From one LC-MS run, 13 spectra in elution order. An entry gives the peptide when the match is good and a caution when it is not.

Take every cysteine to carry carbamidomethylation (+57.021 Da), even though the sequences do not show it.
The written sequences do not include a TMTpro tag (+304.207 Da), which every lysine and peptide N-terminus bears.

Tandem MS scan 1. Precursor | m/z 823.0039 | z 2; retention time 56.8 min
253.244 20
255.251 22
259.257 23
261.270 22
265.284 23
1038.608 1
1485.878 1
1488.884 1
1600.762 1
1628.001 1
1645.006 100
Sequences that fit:
  GKEDVGK	possible
Measured neutral mass: 1643.993 Da
Annotation: 1645.006 prec, 1038.608 b4

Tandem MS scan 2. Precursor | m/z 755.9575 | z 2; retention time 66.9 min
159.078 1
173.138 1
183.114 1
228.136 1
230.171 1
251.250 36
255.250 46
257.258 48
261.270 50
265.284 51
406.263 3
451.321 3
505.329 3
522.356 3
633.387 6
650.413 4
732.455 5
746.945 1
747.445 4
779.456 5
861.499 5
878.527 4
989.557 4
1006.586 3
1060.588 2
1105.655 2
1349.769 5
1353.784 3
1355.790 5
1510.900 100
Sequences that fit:
  TVQVEQAK	probable
Formula: C54[13C]14H117N13[15N]4O20
Calculated mass: 1509.9012 Da
Measured neutral mass: 1509.900 Da
Annotation: 1510.900 prec, 633.387 b3, 779.456 y4, 732.455 b4, 861.499 b5, 989.557 b6, 747.445 prec-NH3++, 878.527 y5, 650.413 y3, 406.263 b1, 522.356 y2, 505.329 b2, 1006.586 y6, 451.321 y1, 1105.655 y7, 1060.588 b7, 746.945 prec-H2O++

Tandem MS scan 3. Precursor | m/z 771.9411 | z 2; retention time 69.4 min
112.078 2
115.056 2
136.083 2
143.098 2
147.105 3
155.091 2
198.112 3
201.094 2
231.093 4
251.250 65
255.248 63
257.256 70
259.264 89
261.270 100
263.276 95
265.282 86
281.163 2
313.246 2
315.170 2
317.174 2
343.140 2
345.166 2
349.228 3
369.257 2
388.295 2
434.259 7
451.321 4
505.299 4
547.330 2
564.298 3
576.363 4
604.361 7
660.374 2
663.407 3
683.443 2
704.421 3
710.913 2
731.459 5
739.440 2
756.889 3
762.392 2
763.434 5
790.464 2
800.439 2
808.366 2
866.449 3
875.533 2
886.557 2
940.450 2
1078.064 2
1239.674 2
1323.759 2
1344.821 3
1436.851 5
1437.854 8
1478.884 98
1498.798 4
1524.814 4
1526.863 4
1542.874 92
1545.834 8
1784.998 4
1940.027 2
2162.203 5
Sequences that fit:
  EAVM(ox)NINK	probable
Formula: C54[13C]14H117N13[15N]4O20S
Calculated mass: 1541.8733 Da
Measured neutral mass: 1541.868 Da
Annotation: 1542.874 prec, 604.361 b3, 434.259 b1, 763.434 prec-NH3++, 505.299 b2, 451.321 y1, 576.363 a3, 875.533 y5-CH4SO

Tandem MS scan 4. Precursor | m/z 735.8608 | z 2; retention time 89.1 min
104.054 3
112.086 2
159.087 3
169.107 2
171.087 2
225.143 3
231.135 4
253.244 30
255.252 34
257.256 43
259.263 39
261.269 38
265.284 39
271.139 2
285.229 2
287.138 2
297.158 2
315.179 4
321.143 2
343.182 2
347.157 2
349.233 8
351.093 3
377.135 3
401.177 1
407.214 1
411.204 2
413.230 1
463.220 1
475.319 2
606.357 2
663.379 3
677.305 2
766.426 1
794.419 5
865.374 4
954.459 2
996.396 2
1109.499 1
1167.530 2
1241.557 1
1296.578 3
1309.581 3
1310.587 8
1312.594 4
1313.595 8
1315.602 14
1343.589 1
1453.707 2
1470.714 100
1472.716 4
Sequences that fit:
  GLMGMCVNER	probable
Formula: C53[13C]7H104N16[15N]2O18S3
Calculated mass: 1469.7114 Da
Organism: Cricetulus griseus
Measured neutral mass: 1469.707 Da
Annotation: 1470.714 prec, 794.419 b5, 865.374 y7, 104.054 imm. M, 663.379 b4, 954.459 b6, 475.319 b2, 287.138 y2-NH3, 996.396 y8, 606.357 b3, 677.305 y5, 112.086 imm. R-NH3, 1109.499 y9, 766.426 a5, 401.177 y3-NH3

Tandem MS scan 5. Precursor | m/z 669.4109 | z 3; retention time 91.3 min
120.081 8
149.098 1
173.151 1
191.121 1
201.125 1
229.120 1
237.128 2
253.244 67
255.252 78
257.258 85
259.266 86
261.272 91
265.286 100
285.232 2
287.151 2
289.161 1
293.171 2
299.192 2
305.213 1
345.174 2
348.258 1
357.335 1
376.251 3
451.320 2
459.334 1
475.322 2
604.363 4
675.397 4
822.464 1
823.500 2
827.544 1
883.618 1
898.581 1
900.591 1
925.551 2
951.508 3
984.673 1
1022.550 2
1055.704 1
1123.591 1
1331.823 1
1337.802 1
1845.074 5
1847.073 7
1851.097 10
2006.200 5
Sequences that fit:
  AVEAFEATKK	probable
Formula: C73[13C]21H155N15[15N]6O25
Calculated mass: 2005.2030 Da
Organism: Cricetulus griseus
Measured neutral mass: 2005.211 Da
Annotation: 120.081 imm. F, 2006.200 prec, 675.397 b4, 604.363 b3, 951.508 b6, 376.251 b1, 451.320 y1, 475.322 b2, 1022.550 b7, 305.213 whole tag, 984.673 y3, 822.464 b5, 1055.704 y4, 1331.823 y6, 348.258 a1, 1123.591 b8, 883.618 y2

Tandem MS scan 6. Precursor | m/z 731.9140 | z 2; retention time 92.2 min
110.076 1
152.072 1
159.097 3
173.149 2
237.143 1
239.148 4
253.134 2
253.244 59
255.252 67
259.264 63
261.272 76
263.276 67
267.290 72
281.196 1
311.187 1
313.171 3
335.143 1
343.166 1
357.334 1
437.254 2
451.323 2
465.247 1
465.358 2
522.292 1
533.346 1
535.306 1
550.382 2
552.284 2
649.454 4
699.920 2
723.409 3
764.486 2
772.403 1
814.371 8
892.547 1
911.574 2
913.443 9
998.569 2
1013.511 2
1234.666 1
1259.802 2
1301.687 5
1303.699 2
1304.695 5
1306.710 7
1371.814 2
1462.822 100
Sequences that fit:
  CSFDVVK	probable
Formula: C53[13C]14H109N11[15N]4O18S
Calculated mass: 1461.8147 Da
Organism: Cricetulus griseus
Measured neutral mass: 1461.813 Da
Annotation: 1462.822 prec, 913.443 b5, 814.371 b4, 649.454 y3, 723.409 prec-NH3++, 764.486 y4, 998.569 y6, 550.382 y2, 451.323 y1, 437.254 a1, 552.284 b2, 465.247 b1

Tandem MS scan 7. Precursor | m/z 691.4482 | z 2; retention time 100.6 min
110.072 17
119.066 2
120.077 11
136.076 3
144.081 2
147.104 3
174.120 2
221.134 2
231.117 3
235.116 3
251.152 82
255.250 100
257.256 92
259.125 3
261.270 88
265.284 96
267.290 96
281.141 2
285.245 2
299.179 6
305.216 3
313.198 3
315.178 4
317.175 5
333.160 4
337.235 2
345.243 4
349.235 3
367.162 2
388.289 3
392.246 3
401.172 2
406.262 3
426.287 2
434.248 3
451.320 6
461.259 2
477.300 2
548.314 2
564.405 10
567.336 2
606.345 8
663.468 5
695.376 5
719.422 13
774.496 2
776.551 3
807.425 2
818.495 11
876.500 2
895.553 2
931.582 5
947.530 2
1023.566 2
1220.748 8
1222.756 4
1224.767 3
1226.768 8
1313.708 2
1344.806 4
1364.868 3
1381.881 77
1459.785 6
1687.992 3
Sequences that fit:
  TAELVLK	probable
Formula: C51[13C]14H114N10[15N]4O17
Calculated mass: 1380.8837 Da
Organism: Cricetulus griseus
Measured neutral mass: 1380.882 Da
Annotation: 719.422 b4, 818.495 b5, 564.405 y2, 606.345 b3, 451.320 y1, 663.468 y3, 931.582 b6, 776.551 y4, 406.262 b1, 305.216 whole tag, 477.300 b2

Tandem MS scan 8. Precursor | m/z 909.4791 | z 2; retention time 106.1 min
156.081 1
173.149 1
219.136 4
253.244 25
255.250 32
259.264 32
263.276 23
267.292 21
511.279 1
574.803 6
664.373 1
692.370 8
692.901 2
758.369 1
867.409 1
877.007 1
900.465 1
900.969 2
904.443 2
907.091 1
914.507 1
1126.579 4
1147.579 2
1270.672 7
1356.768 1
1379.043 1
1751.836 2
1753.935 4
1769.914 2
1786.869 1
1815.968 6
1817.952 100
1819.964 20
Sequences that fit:
  CNIPDMGFQK	possible
Measured neutral mass: 1816.944 Da
Annotation: 1817.952 prec, 692.370 b3, 1126.579 y7, 900.969 prec-NH3++, 904.443 b5, 664.373 a3, 914.507 y5, 900.465 prec-H2O++

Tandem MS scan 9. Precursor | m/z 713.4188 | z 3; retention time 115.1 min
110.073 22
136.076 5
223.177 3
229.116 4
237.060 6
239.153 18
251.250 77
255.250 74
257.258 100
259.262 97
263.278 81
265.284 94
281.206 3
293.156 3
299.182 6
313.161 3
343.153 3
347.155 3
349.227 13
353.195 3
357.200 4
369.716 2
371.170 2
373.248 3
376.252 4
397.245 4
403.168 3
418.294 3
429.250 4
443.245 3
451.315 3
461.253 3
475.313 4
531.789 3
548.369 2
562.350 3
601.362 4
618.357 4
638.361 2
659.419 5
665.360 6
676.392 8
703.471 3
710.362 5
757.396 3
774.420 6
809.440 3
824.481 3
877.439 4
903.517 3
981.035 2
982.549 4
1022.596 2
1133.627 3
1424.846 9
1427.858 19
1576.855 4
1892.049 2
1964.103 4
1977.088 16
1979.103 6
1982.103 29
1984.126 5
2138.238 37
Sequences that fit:
  AVSNINTLLDKADR	probable
Formula: C80[13C]14H162N22[15N]4O29
Calculated mass: 2137.2352 Da
Measured neutral mass: 2137.235 Da
Annotation: 2138.238 prec, 676.392 b4, 376.252 b1, 475.313 b2, 618.357 y8++, 397.245 y4++, 1964.103 b13, 903.517 b6, 562.350 b3

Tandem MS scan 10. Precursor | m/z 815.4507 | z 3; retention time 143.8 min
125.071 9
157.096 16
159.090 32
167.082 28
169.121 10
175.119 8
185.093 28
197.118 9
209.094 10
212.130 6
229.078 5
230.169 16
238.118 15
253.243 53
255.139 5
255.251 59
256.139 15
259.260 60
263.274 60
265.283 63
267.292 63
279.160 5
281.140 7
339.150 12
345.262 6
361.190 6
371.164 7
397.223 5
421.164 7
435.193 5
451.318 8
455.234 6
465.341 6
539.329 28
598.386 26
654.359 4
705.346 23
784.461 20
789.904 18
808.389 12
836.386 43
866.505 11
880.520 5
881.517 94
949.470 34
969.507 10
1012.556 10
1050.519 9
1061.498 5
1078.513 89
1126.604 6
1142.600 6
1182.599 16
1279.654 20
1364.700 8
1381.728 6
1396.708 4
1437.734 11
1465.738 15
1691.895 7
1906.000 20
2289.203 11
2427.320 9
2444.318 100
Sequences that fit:
  TRYEDVNPWLLVDPVAPR	probable
Formula: C106[13C]7H175N27[15N]2O31
Calculated mass: 2443.3184 Da
Measured neutral mass: 2443.330 Da
Annotation: 2444.318 prec, 159.090 imm. W, 539.329 y5, 1906.000 b13, 1279.654 b8, 789.904 b10++, 1182.599 b7, 1465.738 b9, 1437.734 a9, 866.505 y8, 969.507 b5, 175.119 y1, 1691.895 b11, 1126.604 b17-H2O++, 654.359 y6

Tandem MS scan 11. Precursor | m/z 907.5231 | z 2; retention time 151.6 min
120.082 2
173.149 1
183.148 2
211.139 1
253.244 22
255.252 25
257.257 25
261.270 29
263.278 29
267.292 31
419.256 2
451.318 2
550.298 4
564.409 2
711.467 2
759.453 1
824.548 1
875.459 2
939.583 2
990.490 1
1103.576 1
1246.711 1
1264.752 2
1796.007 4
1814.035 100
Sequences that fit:
  NMPIDDLFLK	probable
Formula: C71[13C]14H138N14[15N]4O22S
Calculated mass: 1813.0305 Da
Organism: Cricetulus griseus
Measured neutral mass: 1813.032 Da
Annotation: 1814.035 prec, 550.298 b2, 875.459 b5, 564.409 y2, 120.082 imm. F, 1264.752 y8, 939.583 y5, 419.256 b1, 451.318 y1, 711.467 y3, 1103.576 b7, 824.548 y4, 990.490 b6

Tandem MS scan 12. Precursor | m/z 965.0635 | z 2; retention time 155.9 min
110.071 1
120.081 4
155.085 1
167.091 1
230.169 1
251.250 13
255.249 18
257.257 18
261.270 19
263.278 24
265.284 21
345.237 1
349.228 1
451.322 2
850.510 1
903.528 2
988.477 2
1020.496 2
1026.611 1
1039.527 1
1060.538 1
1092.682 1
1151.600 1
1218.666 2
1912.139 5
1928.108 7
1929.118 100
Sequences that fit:
  LNELESDLIFK	likely
Measured neutral mass: 1928.112 Da
Annotation: 1929.118 prec, 120.081 imm. F, 451.322 y1, 1218.666 b8, 903.528 b5, 1026.611 y6

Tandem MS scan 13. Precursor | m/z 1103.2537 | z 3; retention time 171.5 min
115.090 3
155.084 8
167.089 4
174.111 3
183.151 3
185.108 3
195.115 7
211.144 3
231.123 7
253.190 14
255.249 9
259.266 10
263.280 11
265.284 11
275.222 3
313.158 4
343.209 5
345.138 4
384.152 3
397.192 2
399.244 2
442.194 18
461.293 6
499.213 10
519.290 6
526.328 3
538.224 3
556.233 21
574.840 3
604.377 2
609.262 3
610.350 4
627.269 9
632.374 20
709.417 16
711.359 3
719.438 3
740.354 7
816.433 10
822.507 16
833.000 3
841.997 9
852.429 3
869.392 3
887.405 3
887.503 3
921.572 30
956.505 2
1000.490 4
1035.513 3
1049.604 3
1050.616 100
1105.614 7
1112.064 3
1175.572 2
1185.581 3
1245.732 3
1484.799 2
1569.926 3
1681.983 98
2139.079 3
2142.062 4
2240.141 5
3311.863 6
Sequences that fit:
  FSAVLVEPPPLNLPSASLSSQELAGGPGDGP	probable
Formula: C142[13C]7H236N34[15N]2O48
Calculated mass: 3306.7308 Da
Measured neutral mass: 3306.739 Da
Annotation: 1050.616 b7, 1681.983 b13, 921.572 b6, 556.233 y7, 632.374 internal-PPPLNL, 442.194 y5, 709.417 b4, 822.507 b5, 499.213 y6, 627.269 y8, 740.354 y9, 519.290 internal-PPPLN, 2240.141 y24-H2O, 345.138 y4, 610.350 b3, 538.224 y7-H2O, 609.262 y8-H2O, 869.392 y10, 211.144 internal-PL

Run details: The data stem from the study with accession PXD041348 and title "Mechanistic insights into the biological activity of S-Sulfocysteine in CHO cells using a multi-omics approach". Sample: Cricetulus griseus. Cell pellets lysed in RIPA, reduced/alkylated, on-bead trypsin digestion (KingFisher), TMTpro 16plex labeling, mixed, high-pH reversed-phase fractionation; nanoLC on Aurora C18 column with timsTOF Pro in DDA-PASEF positive mode. Recorded for this sample: run type: fraction series; strain: CHO-K1 GS; material: cells; extract: tryptic peptides, high pH reversed-phase fraction; fraction: fraction 3. The enzyme used for digestion was trypsin. Instrument for these spectra: timsTOF Pro.